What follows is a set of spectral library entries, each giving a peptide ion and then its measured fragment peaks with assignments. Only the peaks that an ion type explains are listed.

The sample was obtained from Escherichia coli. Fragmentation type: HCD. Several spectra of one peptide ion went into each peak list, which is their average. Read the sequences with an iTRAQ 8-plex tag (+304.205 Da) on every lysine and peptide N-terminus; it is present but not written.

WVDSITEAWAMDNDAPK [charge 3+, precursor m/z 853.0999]
102.06 | 0.196 imm E
104.05 | 0.121 imm M
159.09 | 1.000 imm W
305.21 | 0.184 tag ion
451.32 | 0.427 y1+
491.29 | 0.162 b1+
548.37 | 0.674 y2+
590.36 | 0.118 b2+
619.41 | 0.162 y3+
705.39 | 0.155 b3+
792.42 | 0.173 b4+
905.50 | 0.163 b5+
988.55 | 0.119 b6-H2O+
1135.60 | 0.156 b7+
1206.63 | 0.316 b8+
Estimated confidence: 99%